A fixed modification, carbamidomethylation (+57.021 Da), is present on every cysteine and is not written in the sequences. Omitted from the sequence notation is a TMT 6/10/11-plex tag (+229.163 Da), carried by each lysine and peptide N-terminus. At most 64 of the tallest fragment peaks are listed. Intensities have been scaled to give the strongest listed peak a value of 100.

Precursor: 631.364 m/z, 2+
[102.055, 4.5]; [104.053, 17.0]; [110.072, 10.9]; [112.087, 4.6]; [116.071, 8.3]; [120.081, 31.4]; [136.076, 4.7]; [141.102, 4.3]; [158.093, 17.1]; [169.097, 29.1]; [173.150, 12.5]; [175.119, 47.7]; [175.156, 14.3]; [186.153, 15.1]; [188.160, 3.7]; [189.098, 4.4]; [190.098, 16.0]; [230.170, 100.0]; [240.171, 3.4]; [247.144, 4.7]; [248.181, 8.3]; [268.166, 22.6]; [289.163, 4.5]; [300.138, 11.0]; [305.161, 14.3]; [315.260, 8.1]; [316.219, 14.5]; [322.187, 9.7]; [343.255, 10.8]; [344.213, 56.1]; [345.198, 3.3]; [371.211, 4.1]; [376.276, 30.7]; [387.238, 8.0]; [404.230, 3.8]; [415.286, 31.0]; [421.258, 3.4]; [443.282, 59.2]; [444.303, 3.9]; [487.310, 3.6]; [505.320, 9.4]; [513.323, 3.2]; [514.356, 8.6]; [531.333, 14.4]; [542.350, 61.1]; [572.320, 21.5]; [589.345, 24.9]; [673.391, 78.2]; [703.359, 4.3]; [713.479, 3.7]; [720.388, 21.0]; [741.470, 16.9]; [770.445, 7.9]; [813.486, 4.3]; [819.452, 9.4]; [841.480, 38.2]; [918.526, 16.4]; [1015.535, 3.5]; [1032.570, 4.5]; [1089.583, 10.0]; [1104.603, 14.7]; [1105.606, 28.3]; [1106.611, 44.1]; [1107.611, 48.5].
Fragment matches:
  230.170 whole tag
  673.391 b4
  542.350 b3
  443.282 b2
  344.213 b1
  175.119 y1
  841.480 b6
  120.081 Imm-F
  415.286 a2
  169.097 internal PA
  589.345 y5
  268.166 internal PAV
  572.320 y5-NH3
  720.388 y6
  158.093 y1-NH3
  104.053 Imm-M
  918.526 y8
  316.219 a1
  305.161 y2-NH3
  300.138 internal MPA
  322.187 y2
  819.452 y7
  514.356 a3
  770.445 b5
  247.144 internal VF
  112.087 Imm-R-NH3
  813.486 a6
  703.359 y6-NH3
  141.102 internal PA-CO
  404.230 y3-NH3
  421.258 y3
Top hit: NVVMPAVFR
Match confidence: 99%
Mods: only the fixed ones; Chemical formula: C55[13C]4H97N14[15N]O13S; Share of listed intensity explained: 67%; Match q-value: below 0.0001; Source protein: Ribosomal protein L4 (rpl4, Q7ZW95); Position in protein: 21-29; Order taken from the database: none

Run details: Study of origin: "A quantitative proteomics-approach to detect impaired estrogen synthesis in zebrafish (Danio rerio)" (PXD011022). Sample origin: Danio rerio. Sample details: material: testis; time: 21 days exposure. Digestion: trypsin. The instrument was Q Exactive.